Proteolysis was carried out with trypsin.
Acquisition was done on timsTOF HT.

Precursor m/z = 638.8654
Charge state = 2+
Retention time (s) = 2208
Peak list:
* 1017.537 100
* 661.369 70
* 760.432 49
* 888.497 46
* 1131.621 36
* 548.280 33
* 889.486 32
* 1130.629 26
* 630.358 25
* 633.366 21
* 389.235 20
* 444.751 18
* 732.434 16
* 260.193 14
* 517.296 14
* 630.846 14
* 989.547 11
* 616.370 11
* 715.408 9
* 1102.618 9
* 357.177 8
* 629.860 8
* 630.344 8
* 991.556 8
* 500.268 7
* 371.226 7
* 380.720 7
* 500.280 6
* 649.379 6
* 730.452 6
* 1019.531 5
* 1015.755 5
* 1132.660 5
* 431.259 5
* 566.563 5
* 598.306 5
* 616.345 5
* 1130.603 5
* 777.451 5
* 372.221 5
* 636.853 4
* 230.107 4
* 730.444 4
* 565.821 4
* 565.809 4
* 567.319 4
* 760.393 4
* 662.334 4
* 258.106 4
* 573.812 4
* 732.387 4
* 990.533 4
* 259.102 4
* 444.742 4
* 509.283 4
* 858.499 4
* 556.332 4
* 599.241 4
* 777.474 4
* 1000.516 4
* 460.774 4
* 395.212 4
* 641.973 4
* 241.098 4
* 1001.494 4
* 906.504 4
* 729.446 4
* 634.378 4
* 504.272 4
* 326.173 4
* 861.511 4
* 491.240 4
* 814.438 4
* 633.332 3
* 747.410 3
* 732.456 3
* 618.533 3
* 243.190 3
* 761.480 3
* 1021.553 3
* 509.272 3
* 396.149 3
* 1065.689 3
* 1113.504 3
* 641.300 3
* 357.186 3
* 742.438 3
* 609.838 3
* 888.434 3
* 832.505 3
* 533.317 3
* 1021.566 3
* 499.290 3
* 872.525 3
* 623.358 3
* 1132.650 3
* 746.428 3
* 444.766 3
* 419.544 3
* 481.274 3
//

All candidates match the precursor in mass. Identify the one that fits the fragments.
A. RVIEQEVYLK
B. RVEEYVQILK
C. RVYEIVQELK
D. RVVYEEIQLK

C
Matched b and y ions by option: 6 for A, 6 for B, 17 for C and 7 for D.

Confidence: high
Annotated peaks: 1017.537 b8; 661.369 b5; 760.432 b6; 888.497 b7; 548.280 b4; 1130.629 b9; 630.358 precursor-NH3^2; 633.366 a5; 389.235 y3; 444.751 b7^2; 732.434 a6; 260.193 y2; 517.296 y4; 616.370 y5; 1102.618 y9-H2O; 357.177 int(VQE); 629.860 precursor-H2O^2; 500.268 y4-NH3; 371.226 y3-H2O; 380.720 b6^2; 565.809 b9^2; 258.106 int(QE); 858.499 y7; 1000.516 b8-NH3; 729.446 y6; 1021.553 y8; 509.272 b8^2; 742.438 b6-H2O; 499.290 y4-H2O